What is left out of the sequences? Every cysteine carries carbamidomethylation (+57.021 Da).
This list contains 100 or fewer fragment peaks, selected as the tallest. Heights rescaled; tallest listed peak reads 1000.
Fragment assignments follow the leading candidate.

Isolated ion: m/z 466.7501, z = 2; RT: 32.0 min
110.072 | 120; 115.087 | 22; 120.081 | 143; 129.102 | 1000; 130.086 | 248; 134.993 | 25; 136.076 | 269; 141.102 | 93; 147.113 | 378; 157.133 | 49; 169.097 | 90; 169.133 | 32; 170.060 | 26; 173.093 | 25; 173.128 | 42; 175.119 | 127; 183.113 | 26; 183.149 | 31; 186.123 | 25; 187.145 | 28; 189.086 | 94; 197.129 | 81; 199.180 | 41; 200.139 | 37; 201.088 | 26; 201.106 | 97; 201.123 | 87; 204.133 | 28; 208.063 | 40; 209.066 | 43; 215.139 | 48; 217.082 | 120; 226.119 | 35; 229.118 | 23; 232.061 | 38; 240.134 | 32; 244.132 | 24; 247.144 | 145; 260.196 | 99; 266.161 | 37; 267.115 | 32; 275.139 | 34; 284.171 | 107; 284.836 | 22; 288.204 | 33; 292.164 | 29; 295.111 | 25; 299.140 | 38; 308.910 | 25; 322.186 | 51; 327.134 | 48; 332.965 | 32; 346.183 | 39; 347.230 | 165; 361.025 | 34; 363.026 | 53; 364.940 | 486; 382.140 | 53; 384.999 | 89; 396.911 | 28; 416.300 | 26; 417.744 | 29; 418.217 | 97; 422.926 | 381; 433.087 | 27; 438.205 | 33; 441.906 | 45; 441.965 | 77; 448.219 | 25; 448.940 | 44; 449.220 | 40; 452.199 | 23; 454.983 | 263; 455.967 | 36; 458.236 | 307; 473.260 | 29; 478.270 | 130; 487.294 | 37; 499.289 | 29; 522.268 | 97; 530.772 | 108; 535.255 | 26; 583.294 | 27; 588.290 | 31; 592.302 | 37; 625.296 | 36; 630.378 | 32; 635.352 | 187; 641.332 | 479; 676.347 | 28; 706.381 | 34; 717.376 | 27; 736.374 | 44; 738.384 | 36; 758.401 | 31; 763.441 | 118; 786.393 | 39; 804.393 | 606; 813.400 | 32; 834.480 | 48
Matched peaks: 147.113 y1 +K; 260.196 y2 +L; 347.230 y3 +S; 478.270 y4 +M; 641.332 y5 +Y; 804.393 y6 +Y; 292.164 b2 +KY; 786.393 b6; 129.102 y1-18; 130.086 y1-17; 275.139 b2-17; 438.205 b3-17; 458.236 prec-17^2; 382.140 internal YMS; 136.076 imm Y
Best candidate: KYYMSLK (99%)
PTMs: none
Calculated monoisotopic mass: 931.4837 Da
Precursor mass error: +2.1 ppm
Backbone bonds with an ion: 6 of 6
Source protein: AT-rich interactive domain-containing protein 4A (ARID4A, P29374)
Residues: 1198-1204
Protein's organism: Homo sapiens
Observed mass: 931.486 Da
Order not shown by the fragments: none

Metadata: The material is from Homo sapiens. The proteins had been digested by trypsin. Dissociation method: HCD.